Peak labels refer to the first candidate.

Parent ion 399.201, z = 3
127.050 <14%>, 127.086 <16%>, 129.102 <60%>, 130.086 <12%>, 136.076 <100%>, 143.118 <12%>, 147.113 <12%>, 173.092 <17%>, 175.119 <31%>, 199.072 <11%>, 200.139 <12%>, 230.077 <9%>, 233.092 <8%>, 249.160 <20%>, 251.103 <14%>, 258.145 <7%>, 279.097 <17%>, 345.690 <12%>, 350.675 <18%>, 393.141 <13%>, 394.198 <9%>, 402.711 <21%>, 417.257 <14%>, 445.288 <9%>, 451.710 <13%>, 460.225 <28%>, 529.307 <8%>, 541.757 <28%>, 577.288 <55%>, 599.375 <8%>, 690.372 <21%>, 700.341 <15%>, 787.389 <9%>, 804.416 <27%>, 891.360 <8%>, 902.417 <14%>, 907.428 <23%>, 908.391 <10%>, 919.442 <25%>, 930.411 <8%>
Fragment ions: y1 +R 175.119, y3 +NK 417.257, y4 +C[+57.0215] 577.288, y5 +L 690.372, y5++ 345.690, y6 +N 804.416, y6++ 402.711, y7 +D 919.442, y7++ 460.225, y8++ +Y 541.757, y6-NH3 787.389, y6-NH3++ 394.198, y7-NH3 902.417, y7-NH3++ 451.710, a2 249.160, int. DN 230.077, int. YD-CO 251.103, int. YD 279.097, int. YDN 393.141, Imm-Y 136.076
Best candidate: IYDNLC[+57.0215]NKR
Assignment confidence: 99%
Could also be: none in contention
Intensity explained: 62%
Bond coverage: 7 of 8
Order not fixed by the main ion series: N7-K8

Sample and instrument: Biological source: Plasmodium berghei anka.